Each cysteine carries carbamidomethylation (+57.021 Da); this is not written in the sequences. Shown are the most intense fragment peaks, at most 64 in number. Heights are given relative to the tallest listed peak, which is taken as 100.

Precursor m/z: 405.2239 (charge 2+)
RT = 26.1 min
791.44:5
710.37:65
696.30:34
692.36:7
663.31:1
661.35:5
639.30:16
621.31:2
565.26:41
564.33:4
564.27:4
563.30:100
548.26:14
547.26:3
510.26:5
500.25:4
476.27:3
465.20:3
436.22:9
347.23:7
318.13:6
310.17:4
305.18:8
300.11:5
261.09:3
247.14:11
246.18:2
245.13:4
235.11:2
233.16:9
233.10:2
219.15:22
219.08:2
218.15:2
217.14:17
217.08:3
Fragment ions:
- 246.18: y2
- 347.23: y3
- 476.27: y4
- 563.30: y5
- 710.37: y6
- 247.14: b2
- 564.27: b5
- 692.36: y6-H2O
- 219.15: a2
- 235.11: int(FS)
- 318.13: int(SET)
Proposed peptide: VFSETVK, near certain, 98%
Modified residues: none | Elemental formula: C37H60N8O12 | Theoretical neutral mass: 808.4331 Da | Explained intensity: 53% | Bond coverage: 5 of 6 | Observed mass: 808.433 Da

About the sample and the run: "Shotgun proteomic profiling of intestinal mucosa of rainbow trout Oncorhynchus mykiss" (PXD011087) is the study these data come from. The sample was sourced from Oncorhynchus mykiss. Rainbow trout were bath-exposed to Yersinia ruckeri biotype 1 (CSF007-82) or biotype 2 (A7959-11), or mock-exposed to sterile broth, and the posterior intestinal mucosa was sampled to profile proteome changes. Pools of three fish form three biological replicates per group; these runs are the information-dependent acquisition runs at 3 days post exposure. Experimental condition: material: posterior intestinal mucosa; treatment: Yersinia ruckeri biotype 1 (CSF007-82) bath exposure; time: 3 days post exposure; extract: FASP tryptic digest. Proteolysis: trypsin. Source instrument: TripleTOF 5600.